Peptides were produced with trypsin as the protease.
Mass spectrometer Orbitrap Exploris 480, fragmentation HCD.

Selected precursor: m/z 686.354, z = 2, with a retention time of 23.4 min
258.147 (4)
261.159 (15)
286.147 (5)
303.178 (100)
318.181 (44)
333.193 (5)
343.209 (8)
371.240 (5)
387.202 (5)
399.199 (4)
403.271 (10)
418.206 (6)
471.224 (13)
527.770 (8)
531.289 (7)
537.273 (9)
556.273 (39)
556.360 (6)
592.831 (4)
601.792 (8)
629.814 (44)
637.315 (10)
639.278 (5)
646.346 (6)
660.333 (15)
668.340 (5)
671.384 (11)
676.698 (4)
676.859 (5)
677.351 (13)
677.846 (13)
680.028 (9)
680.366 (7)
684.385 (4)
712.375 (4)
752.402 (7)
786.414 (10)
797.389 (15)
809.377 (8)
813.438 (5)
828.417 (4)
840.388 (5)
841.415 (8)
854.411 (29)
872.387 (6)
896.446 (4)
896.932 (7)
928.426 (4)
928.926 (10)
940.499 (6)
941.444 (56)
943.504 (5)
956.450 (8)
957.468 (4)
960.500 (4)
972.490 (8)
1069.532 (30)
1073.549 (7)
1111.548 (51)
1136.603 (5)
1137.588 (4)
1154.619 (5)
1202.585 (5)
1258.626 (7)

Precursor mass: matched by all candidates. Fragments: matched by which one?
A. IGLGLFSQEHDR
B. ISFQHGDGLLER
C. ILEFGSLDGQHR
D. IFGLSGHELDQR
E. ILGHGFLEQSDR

D, namely IFGLSGHELDQR.

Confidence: very strong, 99%
Identified fragments: 303.178 is y2 | 941.444 is y8 | 1111.548 is y10 | 629.814 is y11²⁺ | 318.181 is b3 | 556.273 is y10²⁺ | 1069.532 is b10 | 854.411 is y7 | 660.333 is y5 | 797.389 is y6 | 261.159 is b2 | 471.224 is y8²⁺ | 677.846 is parent-NH3²⁺ | 677.351 is parent-H2O²⁺ | 841.415 is b8 | 527.770 is y9²⁺ | 531.289 is y4 | 1258.626 is y11 | 418.206 is y3 | 286.147 is y2-NH3 | 399.199 is y6²⁺ | 684.385 is a7 | 712.375 is b7 | 258.147 is int(GLS)